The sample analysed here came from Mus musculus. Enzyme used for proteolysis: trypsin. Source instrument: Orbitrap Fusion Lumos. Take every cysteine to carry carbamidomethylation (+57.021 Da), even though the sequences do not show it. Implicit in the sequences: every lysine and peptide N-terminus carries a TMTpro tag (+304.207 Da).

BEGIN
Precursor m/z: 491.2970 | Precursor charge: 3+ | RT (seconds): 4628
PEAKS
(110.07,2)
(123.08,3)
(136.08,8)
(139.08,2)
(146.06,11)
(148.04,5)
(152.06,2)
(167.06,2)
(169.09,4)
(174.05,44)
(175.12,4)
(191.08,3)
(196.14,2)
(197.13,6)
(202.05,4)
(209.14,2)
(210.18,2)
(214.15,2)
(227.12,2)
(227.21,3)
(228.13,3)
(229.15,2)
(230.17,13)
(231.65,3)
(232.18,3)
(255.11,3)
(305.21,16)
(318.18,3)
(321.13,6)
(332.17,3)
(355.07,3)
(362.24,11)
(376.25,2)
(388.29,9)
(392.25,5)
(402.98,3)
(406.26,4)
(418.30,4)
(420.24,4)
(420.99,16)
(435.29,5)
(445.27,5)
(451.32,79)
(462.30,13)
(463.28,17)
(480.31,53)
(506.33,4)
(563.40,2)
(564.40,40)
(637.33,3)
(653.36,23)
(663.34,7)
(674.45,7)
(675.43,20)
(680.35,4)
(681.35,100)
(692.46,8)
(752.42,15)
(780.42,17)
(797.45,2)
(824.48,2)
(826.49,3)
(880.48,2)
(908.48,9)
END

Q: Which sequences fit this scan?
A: GTW(diox)VQLK [very likely, 90%]

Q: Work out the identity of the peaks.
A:
681.35,b3
451.32,y1
564.40,y2
653.36,a3
675.43,y3-17
463.28,b2
780.42,b4
305.21,cleaved tag
752.42,a4
362.24,b1
908.48,b5
692.46,y3
663.34,b3-18
674.45,y3-18
445.27,b2-18
435.29,a2
228.13,VQ internal
880.48,a5

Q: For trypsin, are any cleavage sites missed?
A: No missed sites.

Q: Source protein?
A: Large ribosomal subunit protein eL21 (Rpl21, O09167), residues 123 to 129.

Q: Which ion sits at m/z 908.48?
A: m/z 908.48 = b5; the first 5 residues (GTWVQ), charge 1+.

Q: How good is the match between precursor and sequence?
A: Calculated m/z: 491.2970; error: 0.0 ppm.